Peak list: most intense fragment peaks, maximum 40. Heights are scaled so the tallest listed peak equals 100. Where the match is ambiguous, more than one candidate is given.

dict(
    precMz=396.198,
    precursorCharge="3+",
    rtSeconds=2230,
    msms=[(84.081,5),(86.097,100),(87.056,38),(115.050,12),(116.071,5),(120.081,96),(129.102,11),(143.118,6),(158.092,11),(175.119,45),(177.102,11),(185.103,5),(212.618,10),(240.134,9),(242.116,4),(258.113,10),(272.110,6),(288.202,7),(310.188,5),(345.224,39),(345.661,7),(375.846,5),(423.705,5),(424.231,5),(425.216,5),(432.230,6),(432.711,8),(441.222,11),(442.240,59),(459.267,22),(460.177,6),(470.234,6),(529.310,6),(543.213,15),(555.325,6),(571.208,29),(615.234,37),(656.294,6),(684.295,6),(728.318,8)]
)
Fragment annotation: y1 +R (175.119), y2 +I (288.202), y3 +G (345.224), y4 +N (459.267), b2 +GG (115.050), b6 (615.234), b7 +L (728.318), y1-NH3 (158.092), y4-NH3 (442.240), y5-NH3 (555.325), a2 (87.056), L/I immonium (86.097), F immonium (120.081)
ID: GGFTVELNGIR with an aluminium ion in place of three protons (+23.958 Da) (unlocalised) [probable]
Measured neutral mass: 1185.572 Da

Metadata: Sample details: method: data-dependent acquisition. Proteins were proteolysed with trypsin. The fragmentation method was HCD.